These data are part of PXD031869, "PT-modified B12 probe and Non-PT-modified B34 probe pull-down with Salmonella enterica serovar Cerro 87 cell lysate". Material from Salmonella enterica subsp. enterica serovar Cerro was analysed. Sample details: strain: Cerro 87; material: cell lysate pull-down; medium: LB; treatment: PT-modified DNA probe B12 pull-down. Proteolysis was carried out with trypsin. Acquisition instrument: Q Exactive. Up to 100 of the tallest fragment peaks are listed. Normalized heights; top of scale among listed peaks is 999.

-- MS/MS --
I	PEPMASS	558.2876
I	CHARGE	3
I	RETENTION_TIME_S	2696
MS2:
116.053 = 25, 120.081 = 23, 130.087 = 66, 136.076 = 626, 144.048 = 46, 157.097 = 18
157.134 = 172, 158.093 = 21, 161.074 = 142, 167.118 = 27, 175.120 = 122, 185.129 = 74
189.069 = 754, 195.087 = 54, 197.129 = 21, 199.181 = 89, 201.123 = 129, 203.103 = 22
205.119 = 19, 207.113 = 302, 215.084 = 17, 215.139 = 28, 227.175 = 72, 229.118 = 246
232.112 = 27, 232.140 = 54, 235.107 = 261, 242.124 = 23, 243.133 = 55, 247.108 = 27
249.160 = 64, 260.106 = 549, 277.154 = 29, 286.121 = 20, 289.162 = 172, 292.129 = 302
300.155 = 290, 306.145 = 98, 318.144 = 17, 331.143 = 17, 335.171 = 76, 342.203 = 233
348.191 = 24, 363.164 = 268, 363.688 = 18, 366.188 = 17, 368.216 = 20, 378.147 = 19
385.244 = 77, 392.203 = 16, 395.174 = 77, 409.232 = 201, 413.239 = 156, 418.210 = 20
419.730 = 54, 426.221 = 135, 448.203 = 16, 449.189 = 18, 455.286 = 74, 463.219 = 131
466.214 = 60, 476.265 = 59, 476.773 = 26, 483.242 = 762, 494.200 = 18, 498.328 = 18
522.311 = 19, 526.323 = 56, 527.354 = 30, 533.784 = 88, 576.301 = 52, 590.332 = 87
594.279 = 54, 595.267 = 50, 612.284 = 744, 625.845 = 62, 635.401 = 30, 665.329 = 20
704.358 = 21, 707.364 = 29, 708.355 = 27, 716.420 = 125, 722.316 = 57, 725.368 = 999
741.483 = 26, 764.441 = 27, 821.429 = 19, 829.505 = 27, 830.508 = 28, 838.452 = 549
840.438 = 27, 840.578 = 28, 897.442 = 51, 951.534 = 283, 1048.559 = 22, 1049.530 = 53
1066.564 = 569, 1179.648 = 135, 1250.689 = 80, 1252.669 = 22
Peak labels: [(725.368, "y7"), (483.242, "y5"), (189.069, "b2"), (612.284, "y6"), (136.076, "immonium Y"), (1066.564, "y10"), (838.452, "y8"), (260.106, "b3"), (207.113, "internal-AY-CO"), (292.129, "internal-GAY"), (300.155, "internal-AID"), (951.534, "y9"), (363.164, "internal-GAYA"), (235.107, "internal-AY"), (229.118, "internal-ID"), (342.203, "internal-IDL"), (289.162, "y3"), (157.134, "internal-AI-CO"), (413.239, "internal-AIDL"), (161.074, "a2"), (1179.648, "y11"), (426.221, "y4"), (463.219, "internal-YAID"), (201.123, "internal-ID-CO"), (175.120, "y1"), (306.145, "internal-AYA"), (199.181, "internal-LL-CO"), (533.784, "y10++"), (590.332, "y11++"), (1250.689, "y12"), (185.129, "internal-AI"), (455.286, "internal-IDLL"), (227.175, "internal-LL"), (625.845, "y12++"), (466.214, "y5-NH3"), (722.316, "b7"), (243.133, "internal-LE"), (195.087, "internal-GH"), (419.730, "y8++"), (232.140, "y2"), (594.279, "y6-H2O"), (1049.530, "y10-NH3"), (215.139, "internal-LE-CO"), (232.112, "a3"), (348.191, "internal-YAI"), (242.124, "y5++"), (1048.559, "y10-H2O"), (158.093, "y1-NH3"), (821.429, "y8-NH3")]
Candidates, best first:
1. MGAYAIDLLLEGHGGR (prob. 0.99)
Molecular formula: C73H117N21O22S | Calculated mass: 1671.8403 Da | Explained intensity: 85% | Cleavages seen: 14 of 15 | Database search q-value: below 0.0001